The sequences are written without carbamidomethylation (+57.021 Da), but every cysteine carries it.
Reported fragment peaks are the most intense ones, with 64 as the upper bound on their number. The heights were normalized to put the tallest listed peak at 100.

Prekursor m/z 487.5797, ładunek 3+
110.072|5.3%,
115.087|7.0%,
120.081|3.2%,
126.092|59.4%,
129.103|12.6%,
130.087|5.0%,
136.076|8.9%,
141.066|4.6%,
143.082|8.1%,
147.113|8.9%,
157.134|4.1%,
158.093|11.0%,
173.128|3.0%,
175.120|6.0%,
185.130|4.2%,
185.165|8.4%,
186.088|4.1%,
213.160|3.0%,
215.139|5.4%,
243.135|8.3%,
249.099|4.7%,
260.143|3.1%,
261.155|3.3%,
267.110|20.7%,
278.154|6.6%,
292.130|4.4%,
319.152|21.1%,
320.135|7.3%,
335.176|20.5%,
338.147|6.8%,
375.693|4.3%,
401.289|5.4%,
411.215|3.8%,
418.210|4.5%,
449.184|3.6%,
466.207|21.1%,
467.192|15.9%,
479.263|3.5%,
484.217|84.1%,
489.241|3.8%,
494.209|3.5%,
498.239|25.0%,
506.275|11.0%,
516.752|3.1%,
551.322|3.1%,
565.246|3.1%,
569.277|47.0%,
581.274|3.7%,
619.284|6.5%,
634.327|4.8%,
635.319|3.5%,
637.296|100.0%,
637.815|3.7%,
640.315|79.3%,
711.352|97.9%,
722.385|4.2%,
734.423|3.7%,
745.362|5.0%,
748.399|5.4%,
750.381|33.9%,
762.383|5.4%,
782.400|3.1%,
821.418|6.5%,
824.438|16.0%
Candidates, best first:
* HEAEK(ac)LAAAYGMK (very strong, 99%)
Modified residues: acetylation on K5
Precursor mass error: +3.0 ppm
Explained intensity: 73%
Source protein: Ras-related protein Rab-39B (RAB39B, Q96DA2)
Location: 136-148
Precursor neutral mass: 1459.717 Da
Identified fragments: 110.072 Imm-H | 115.087 int. AA-CO | 126.092 Imm-K(ac)-NH3 | 129.103 y1-H2O | 130.087 y1-NH3 | 136.076 Imm-Y | 143.082 int. AA | 147.113 y1 | 157.134 int. LA-CO | 185.130 int. LA | 249.099 b2-H2O | 260.143 y2-H2O | 267.110 b2 | 278.154 y2 | 292.130 int. AYG | 319.152 b5(2+) | 320.135 b3-H2O | 335.176 y3 | 338.147 b3 | 375.693 b6(2+) | 411.215 b7(2+) | 449.184 b4-H2O | 467.192 b4 | 498.239 y4 | 569.277 y5 | 619.284 b5-H2O | 637.296 b5 | 640.315 y6 | 711.352 y7 | 722.385 a6 | 750.381 b6 | 821.418 b7 | 824.438 y8

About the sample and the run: The biological source of the sample is Homo sapiens. Proteolysis: trypsin. Precursor fragmentation: HCD.